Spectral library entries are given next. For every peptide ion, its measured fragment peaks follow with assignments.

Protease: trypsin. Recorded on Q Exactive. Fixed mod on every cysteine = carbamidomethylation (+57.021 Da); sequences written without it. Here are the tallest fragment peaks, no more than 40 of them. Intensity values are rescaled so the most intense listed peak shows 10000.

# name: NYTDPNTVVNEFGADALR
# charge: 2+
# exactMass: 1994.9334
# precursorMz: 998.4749
136.076 <3677> "imm(Y)"
146.060 <428>
175.119 <3320> "y1"
191.081 <415>
212.103 <2571> "int PN"
216.098 <643> "int NT"
233.092 <664>
250.119 <10000> "a2"
261.087 <1696> "b2-NH3"
271.178 <469> "y2-NH3"
278.114 <3518> "b2"
288.204 <515> "y2"
295.140 <1528> "int PNT-H2O"
313.150 <2419> "int PNT"
359.241 <3606> "y3"
361.150 <674> "b3-H2O"
362.135 <1082> "b3-NH3"
394.207 <431>
412.221 <474> "int PNTV"
443.747 <1329>
474.269 <494> "y4"
518.491 <395>
602.325 <1329> "y6"
749.401 <2939> "y7"
750.395 <651>
785.446 <427>
878.431 <942> "y8"
989.457 <635> "parent-H2O 2+"
992.471 <6362> "y9"
1091.544 <9692> "y10"
1190.611 <2932> "y11"
1291.663 <909> "y12"
1351.973 <580>
1402.920 <640>
1485.747 <845> "y14-NH3"
1486.725 <577>
1502.758 <8794> "y14"
1504.754 <2068>
1561.219 <555>
1867.592 <608>
Probability: 99%